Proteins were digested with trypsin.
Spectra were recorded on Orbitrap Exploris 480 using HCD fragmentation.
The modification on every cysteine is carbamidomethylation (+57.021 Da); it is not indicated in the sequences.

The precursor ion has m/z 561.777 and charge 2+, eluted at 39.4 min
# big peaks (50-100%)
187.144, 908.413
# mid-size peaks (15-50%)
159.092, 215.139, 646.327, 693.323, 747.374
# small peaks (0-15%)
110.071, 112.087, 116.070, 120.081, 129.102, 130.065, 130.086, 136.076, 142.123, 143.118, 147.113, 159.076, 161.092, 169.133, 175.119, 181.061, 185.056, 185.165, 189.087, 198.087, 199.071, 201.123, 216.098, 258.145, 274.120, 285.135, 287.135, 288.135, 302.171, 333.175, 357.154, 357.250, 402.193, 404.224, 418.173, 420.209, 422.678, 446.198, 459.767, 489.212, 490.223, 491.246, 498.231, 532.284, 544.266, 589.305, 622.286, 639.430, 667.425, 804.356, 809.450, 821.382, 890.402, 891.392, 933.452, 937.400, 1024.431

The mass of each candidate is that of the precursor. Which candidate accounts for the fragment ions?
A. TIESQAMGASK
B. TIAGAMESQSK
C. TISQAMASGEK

The answer is TISQAMASGEK, option C. Matching b and y ions: 3 for A, 3 for B and 10 for C.

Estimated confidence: 99%
Peak labels: y1-H2O (129.102) | y1-NH3 (130.086) | y1 (147.113) | int AS (159.076) | a2 (187.144) | int SQ-H2O (198.087) | int IS (201.123) | b2 (215.139) | int SQ (216.098) | y2-H2O (258.145) | int AMA (274.120) | int SQA (287.135) | b3 (302.171) | y3 (333.175) | int SQAM (418.173) | y4 (420.209) | y9-NH3(2+) (446.198) | y5 (491.246) | y6 (622.286) | y7 (693.323) | y8-NH3 (804.356) | y8 (821.382) | y9-H2O (890.402) | y9-NH3 (891.392) | y9 (908.413)